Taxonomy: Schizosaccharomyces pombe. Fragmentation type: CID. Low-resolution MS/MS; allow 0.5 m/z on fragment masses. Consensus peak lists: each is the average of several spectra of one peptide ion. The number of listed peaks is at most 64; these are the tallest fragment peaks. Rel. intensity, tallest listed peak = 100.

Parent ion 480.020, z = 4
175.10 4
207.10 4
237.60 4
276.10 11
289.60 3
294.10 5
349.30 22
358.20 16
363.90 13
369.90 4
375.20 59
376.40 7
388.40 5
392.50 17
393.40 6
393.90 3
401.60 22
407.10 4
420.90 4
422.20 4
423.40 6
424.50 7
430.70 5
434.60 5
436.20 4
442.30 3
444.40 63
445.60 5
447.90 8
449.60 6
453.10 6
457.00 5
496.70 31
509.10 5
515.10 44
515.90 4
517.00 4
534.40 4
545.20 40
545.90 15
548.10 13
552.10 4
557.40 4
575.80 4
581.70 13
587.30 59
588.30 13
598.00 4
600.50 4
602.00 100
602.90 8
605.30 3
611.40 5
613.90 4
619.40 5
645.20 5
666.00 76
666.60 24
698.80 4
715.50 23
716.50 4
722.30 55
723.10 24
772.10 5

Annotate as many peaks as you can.
175.10: y1 +R, 276.10: y2 +T, 375.20: y3 +V, 587.30: y5 +LV, 715.50: y6 +Q, 496.70: b8++, 363.90: b9+++ +P, 602.00: b10++ +I, 401.60: b10+++, 666.00: b11++ +Q, 444.40: b11+++, 722.30: b12++ +L, 515.10: b13+++ +V, 548.10: b14+++ +V, 581.70: b15+++ +T, 545.20: b9++ or y9++, 376.40: y3 M+1, 716.50: y6 M+1

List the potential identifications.
  KHSEFISYPIQLVVTR (prob. 0.99)

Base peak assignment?
The peak at m/z 602.00 belongs to b10++, i.e. the first 10 residues (KHSEFISYPI), charge 2+.

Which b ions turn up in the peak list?
b8, b9, b10, b11, b12, b13, b14 and b15.